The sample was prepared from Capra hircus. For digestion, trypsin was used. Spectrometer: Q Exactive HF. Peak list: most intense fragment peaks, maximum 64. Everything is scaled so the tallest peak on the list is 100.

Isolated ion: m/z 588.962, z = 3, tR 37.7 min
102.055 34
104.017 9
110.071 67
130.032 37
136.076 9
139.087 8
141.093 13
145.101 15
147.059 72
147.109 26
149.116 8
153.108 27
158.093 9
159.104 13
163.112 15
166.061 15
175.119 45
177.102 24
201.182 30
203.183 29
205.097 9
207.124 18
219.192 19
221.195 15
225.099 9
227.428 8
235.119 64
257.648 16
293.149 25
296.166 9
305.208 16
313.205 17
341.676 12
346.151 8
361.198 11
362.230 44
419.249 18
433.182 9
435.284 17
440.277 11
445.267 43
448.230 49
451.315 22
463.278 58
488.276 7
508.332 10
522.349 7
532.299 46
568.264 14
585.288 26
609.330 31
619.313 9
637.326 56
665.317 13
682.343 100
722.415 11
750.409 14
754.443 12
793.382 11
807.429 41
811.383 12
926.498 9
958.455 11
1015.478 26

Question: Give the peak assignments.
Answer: {"102.055": "imm E", "110.071": "imm H", "158.093": "y1-17", "175.119": "y1", "177.102": "int. GF-28", "205.097": "int. GF", "207.124": "int. PH-28", "225.099": "int. HS", "235.119": "int. PH", "293.149": "y4^2", "341.676": "y5^2", "361.198": "y2", "362.230": "b1", "435.284": "a2", "445.267": "b2-18", "448.230": "y3", "463.278": "b2", "568.264": "y4-17", "585.288": "y4", "609.330": "a3", "619.313": "b3-18", "637.326": "b3", "665.317": "y5-17", "682.343": "y5", "722.415": "a4", "750.409": "b4", "793.382": "y6-18", "807.429": "b5", "811.383": "y6", "958.455": "y7", "1015.478": "y8"}

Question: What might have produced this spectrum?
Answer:
* (itraq8)-GTC(pam)LGFEPHSWR (confidence 90%)

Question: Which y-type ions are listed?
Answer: y1, y2, y3, y4, y5, y6, y7 and y8.

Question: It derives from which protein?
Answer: LIM and cysteine rich domains 1 (LMCD1, A0A452EDQ2), residues 35 to 46; it is shared, with other genes numbering 2.

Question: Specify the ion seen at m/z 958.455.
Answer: The peak at m/z 958.455 comes from y7, that is, the last 7 residues (FEPHSWR), charge 1+.